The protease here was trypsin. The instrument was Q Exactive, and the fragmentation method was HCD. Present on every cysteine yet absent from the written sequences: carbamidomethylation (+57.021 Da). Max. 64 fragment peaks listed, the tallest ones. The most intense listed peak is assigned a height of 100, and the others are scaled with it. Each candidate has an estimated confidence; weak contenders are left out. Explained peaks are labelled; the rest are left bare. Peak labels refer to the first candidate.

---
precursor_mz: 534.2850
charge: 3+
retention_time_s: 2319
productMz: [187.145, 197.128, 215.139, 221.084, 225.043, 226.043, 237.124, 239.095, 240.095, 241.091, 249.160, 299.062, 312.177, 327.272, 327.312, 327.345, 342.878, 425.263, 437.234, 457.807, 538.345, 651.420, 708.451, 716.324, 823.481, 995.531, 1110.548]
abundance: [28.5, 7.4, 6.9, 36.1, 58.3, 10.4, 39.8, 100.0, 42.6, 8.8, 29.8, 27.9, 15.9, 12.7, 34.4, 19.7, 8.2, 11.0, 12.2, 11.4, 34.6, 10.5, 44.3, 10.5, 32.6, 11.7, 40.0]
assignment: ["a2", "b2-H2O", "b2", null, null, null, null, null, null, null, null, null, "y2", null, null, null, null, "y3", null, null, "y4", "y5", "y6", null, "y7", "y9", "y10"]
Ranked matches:
  ITYIDGDN[Deamidated]GILLHR (99%)
Modified residues: deamidation on N8
Calculated monoisotopic mass: 1599.8257 Da
Precursor mass error: +4.7 ppm
Intensity explained: 34%
Measured neutral mass: 1599.833 Da
Order not fixed by the main ion series: I1-T2, Y3-I4, G6-D7, H13-R14